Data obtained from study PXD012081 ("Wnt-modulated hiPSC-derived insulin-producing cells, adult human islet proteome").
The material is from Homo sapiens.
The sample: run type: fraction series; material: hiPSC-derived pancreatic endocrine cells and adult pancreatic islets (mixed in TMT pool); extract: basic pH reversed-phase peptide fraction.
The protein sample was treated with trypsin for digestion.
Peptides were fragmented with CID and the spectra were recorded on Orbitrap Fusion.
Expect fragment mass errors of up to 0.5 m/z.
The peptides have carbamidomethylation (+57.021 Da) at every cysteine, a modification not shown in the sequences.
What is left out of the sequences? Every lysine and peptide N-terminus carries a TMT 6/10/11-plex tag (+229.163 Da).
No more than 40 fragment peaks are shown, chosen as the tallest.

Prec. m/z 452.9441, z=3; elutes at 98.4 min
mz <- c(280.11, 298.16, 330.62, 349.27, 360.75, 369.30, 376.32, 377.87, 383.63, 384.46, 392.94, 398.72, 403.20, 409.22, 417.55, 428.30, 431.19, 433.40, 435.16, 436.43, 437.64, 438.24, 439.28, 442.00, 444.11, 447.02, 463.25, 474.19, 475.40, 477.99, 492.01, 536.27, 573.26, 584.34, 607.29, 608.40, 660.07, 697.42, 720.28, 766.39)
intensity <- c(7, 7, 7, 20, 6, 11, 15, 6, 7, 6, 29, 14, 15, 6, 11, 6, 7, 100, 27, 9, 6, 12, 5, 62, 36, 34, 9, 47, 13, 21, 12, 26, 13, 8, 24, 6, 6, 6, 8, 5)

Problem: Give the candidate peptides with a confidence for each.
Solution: LIQLSVANNR (99%)

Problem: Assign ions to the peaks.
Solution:
  330.62 y6^2
  392.94 b5^2
  403.20 y3
  428.30 a2
  433.40 b6-H2O^2
  438.24 b2-H2O
  447.02 prec-H2O^3
  474.19 y4
  477.99 b7^2
  573.26 y5
  584.34 b3
  697.42 b4
  766.39 b5-H2O

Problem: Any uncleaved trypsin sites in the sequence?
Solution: None present.